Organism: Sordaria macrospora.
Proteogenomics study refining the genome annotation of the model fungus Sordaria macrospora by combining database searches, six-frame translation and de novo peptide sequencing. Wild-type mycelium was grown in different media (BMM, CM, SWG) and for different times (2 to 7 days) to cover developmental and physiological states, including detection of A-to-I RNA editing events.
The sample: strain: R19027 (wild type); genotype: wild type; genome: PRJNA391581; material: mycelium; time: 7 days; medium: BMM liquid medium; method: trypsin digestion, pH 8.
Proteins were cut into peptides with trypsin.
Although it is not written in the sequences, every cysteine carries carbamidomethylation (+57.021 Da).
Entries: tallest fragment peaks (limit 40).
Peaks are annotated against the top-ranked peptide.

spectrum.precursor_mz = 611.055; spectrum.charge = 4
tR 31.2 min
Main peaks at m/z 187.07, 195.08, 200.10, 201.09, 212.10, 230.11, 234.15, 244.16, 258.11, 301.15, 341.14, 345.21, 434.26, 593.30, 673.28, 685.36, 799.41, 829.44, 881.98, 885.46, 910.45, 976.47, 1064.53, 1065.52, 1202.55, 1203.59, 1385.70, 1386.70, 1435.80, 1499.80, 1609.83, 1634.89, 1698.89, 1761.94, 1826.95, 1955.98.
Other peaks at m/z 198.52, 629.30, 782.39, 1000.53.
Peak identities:
ion	m/z
y2 +PK	244.16
y3 +T	345.21
y5 +HM[Oxidation]	629.30
y7 +GL	799.41
y9 +HQ	1064.53
y12 +LAH	1385.70
b2 +TQ	230.11
b3 +A	301.15
b7	673.28
y7-NH3	782.39
y8-NH3	910.45
y9-CH4SO	1000.53
y14-NH3	1609.83
y17-CH4SO	1761.94
b2-H2O	212.10
int(GAA)	200.10
int(ADA)	258.11
y12 M+1	1386.70
ID: TQADAEGAAQILAHHQGLHM[Oxidation]TPK (90%)
Formula: C103H165N33O34S
Share of listed intensity explained: 45%
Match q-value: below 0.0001
Measured neutral mass: 2440.191 Da
Residues whose order the peaks leave open: T1-Q2, D4-G7, A8-I11, L12-H14, H15-Q16, G17-L18, H19-M20, P22-K23